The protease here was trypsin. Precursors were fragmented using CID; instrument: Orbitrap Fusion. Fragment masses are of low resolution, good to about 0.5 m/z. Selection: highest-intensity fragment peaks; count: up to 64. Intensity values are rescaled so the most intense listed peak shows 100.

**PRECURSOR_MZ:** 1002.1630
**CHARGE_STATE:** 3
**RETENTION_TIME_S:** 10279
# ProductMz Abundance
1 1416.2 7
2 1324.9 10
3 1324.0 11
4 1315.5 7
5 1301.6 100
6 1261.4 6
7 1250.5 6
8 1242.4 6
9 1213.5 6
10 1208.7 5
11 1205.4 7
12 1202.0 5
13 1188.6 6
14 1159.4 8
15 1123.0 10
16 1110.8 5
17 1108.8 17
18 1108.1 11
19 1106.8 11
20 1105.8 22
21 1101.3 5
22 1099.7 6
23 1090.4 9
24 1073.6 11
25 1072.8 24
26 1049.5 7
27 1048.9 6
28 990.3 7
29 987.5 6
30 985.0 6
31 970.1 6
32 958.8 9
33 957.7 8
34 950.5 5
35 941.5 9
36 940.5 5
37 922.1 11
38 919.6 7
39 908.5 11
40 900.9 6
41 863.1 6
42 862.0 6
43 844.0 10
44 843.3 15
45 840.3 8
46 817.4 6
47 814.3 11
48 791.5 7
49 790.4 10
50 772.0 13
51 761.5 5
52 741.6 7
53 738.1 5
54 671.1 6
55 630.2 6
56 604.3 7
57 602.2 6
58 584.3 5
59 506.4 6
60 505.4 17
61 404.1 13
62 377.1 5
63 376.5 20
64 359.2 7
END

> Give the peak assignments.
1301.6 = y24 2+; 1072.8 = y19 2+; 1105.8 = y7; 376.5 = y1; 505.4 = y2; 843.3 = b8-H2O; 404.1 = b3; 1106.8 = y7 M+1; 1108.1 = b23 2+ or y20 2+; 790.4 = b7 or y4; 844.0 = y14-H2O 2+; 941.5 = b20-H2O 2+ or b9-NH3; 1416.2 = y26 2+; 919.6 = y5; 602.2 = b5; 817.4 = y13 2+; 970.1 = b21-H2O 2+; 506.4 = y2 M+1; 584.3 = b5-H2O; 940.5 = b9-H2O

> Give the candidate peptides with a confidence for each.
(+42.01)-METPTSTAPATAVAASAAEVGEEWVEK(+229.16) [very strong, 99%]

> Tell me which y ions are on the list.
y1, y2, y5, y7, y13, y19, y24 and y26.

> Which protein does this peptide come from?
tRNA (guanine(37)-N1)-methyltransferase (PAPYR_1245, A0ABQ8USH8), residues 1 to 27.

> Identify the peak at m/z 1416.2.
The annotation at m/z 1416.2 is y26 2+, which stands for the last 26 residues (ETPTSTAPATAVAASAAEVGEEWVEK), charge 2+.